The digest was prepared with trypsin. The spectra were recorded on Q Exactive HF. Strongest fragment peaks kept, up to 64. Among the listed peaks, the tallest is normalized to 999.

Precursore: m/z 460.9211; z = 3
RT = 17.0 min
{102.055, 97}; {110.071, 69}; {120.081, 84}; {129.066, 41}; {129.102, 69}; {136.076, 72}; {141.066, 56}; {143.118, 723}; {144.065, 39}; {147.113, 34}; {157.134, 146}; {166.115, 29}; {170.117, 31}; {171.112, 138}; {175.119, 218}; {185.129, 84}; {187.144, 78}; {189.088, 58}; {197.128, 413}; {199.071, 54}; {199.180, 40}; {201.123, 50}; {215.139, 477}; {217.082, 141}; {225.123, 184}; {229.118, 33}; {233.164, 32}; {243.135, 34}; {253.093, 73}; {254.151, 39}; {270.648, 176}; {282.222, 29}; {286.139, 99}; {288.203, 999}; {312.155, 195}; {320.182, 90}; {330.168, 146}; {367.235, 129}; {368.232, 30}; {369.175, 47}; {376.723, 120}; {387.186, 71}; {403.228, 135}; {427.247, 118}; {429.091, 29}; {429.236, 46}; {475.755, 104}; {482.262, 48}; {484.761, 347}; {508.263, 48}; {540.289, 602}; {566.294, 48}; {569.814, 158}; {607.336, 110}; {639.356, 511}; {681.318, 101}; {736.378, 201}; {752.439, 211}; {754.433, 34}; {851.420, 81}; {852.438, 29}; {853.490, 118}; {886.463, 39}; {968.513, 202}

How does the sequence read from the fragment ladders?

The 3+ precursor ion, m/z 460.9211, has neutral mass 1379.741 Da.

Reading from the C-terminal end, the y series starts at water plus a proton (19.018):
y1 175.119: +156.101 = R
y2 288.203: +113.084 = L/I
y3 403.228: +115.025 = D
y4 540.289: +137.061 = H
y5 639.356: +99.067 = V
y6 752.439: +113.083 = L/I
y7 853.490: +101.051 = T
y8 968.513: +115.023 = D
Last y ion to whole peptide (MH+): 412.24 = an unassigned stretch

Reading, N- to C-terminus: [412.24 Da]DTLVHDLR (unresolved stretches are given as masses). L is written for L/I.

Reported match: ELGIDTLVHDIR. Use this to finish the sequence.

412.24 Da is ELGI, whose residues add up to 412.232.
Whole peptide: calculated 1379.741 Da, measured 1379.741.

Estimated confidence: near certain, 99%
Peak annotations: 175.119 (y1), 288.203 (y2), 403.228 (y3), 540.289 (y4), 270.648 (y4++), 639.356 (y5), 320.182 (y5++), 752.439 (y6), 376.723 (y6++), 853.490 (y7), 427.247 (y7++), 968.513 (y8), 484.761 (y8++), 569.814 (y10++), 243.135 (b2), 475.755 (y8-H2O++), 225.123 (b2-H2O), 102.055 (a1), 215.139 (a2), 143.118 (internal LG-CO), 171.112 (internal LG), 189.088 (internal DT-CO), 199.071 (internal DT-H2O), 201.123 (internal ID-CO), 217.082 (internal DT), 229.118 (internal ID), 253.093 (internal HD), 286.139 (internal GID), 312.155 (internal IDT-H2O), 330.168 (internal IDT), 387.186 (internal GIDT), 429.236 (internal DTLV), 110.071 (Imm-H)